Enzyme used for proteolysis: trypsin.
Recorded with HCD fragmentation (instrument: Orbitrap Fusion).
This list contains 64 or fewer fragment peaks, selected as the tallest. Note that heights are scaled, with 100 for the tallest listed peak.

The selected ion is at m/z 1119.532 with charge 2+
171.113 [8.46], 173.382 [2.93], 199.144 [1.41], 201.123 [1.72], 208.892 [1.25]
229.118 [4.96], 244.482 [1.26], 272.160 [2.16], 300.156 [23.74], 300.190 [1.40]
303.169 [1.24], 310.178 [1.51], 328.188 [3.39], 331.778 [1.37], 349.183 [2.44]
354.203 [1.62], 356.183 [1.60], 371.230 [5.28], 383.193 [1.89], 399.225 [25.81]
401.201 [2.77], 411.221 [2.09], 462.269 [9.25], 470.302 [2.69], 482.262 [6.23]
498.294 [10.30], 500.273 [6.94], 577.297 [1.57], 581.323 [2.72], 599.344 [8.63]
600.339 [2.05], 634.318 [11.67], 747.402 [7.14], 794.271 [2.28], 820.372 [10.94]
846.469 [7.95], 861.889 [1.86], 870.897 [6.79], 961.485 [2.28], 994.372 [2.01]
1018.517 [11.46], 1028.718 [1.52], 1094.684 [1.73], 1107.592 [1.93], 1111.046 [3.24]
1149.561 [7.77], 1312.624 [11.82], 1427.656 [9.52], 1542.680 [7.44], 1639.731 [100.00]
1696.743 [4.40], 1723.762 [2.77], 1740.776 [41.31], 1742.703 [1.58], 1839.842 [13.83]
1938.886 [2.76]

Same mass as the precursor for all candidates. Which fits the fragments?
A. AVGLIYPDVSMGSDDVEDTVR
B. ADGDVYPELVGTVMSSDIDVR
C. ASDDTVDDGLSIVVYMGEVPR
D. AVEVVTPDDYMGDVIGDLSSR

Candidate D. Matched b and y ions by option: 1 for A, 0 for B, 1 for C and 22 for D.

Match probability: 0.99
Fragment assignments:
- b2, 171.113
- internal VV, 199.144
- internal VT, 201.123
- internal VE, 229.118
- a3, 272.160
- b3, 300.156
- internal VVT, 300.190
- internal VEV-H2O, 310.178
- internal VEV, 328.188
- y3, 349.183
- a4, 371.230
- b4, 399.225
- y4, 462.269
- a5, 470.302
- b5, 498.294
- y5, 577.297
- b6-H2O, 581.323
- b6, 599.344
- y6, 634.318
- y7, 747.402
- y15++, 820.372
- y8, 846.469
- y16-H2O++, 861.889
- y16++, 870.897
- y9, 961.485
- y10, 1018.517
- y11, 1149.561
- y12, 1312.624
- y13, 1427.656
- y14, 1542.680
- y15, 1639.731
- y16-NH3, 1723.762
- y16, 1740.776
- y17, 1839.842